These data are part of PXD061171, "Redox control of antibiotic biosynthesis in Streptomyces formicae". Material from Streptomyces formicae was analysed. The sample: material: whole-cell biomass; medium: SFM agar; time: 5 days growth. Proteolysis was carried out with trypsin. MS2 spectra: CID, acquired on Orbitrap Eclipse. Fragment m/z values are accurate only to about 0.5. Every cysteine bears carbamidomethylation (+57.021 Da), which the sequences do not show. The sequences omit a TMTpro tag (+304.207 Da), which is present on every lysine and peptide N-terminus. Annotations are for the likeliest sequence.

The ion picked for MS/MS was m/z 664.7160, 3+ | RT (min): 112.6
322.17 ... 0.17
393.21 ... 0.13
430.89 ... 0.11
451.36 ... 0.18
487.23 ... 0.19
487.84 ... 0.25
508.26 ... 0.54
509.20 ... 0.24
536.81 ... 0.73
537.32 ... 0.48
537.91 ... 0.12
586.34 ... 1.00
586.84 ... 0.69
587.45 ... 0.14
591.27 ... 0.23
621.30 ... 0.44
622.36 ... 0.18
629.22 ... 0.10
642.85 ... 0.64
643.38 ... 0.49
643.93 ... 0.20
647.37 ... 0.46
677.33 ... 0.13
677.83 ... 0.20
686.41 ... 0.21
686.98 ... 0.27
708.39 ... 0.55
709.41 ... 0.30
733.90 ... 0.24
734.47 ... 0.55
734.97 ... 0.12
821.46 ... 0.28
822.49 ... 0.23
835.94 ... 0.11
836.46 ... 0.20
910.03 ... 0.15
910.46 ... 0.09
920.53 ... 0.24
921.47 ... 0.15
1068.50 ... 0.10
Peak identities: 322.17 y2 +FR, 393.21 y3 +A, 508.26 y4 +D, 621.30 y5 +L, 708.39 y6 +S, 821.46 y7 +L, 920.53 y8 +V, 430.89 b5²⁺, 536.81 b7²⁺ +LV, 586.34 b8²⁺ +V, 642.85 b9²⁺ +L, 686.41 b10²⁺ +S, 836.46 b13²⁺ +LDA, 509.20 y4 M+1, 622.36 y5 M+1, 709.41 y6 M+1, 921.47 y8 M+1
Suggested sequence: TPELDLVVLSLDAFR, probability 0.99
Molecular formula: C85[13C]7H151N19[15N]2O27
Bonds covered: 8 of 14
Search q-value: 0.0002
Protein's organism: Streptomyces formicae
Order not shown by the fragments: T1-D5, L6-V7, F14-R15